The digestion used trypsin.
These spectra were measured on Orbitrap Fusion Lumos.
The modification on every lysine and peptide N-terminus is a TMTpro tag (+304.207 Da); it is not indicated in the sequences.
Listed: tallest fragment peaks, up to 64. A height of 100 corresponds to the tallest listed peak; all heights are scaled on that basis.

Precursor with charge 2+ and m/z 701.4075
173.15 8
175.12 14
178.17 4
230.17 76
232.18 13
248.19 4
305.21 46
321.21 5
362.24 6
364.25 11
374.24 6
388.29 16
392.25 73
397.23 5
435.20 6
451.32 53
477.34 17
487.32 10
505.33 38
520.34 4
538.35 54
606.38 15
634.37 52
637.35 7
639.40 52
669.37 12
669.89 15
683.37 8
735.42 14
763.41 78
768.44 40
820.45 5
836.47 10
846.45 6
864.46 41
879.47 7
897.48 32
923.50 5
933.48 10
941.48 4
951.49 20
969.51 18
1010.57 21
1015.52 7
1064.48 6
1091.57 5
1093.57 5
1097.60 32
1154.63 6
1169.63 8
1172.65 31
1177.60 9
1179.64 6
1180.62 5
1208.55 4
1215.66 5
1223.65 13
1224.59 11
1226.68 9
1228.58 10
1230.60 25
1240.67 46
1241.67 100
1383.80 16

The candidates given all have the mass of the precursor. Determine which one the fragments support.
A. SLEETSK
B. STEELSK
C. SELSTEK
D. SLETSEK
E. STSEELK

SLEETSK, choice A. Matched b and y ions: 12 for A, 6 for B, 6 for C, 9 for D and 4 for E.

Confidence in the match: 99%
Explained peaks:
  763.41 b4
  392.25 b1
  538.35 y2
  451.32 y1
  639.40 y3
  634.37 b3
  305.21 cleaved tag
  864.46 b5
  768.44 y4
  505.33 b2
  897.48 y5
  1010.57 y6
  951.49 b6
  477.34 a2
  606.38 a3
  735.42 a4
  364.25 a1
  933.48 b6-H2O
  487.32 b2-H2O
  836.47 a5
  879.47 y5-H2O
  846.45 b5-H2O
  923.50 a6
  520.34 y2-H2O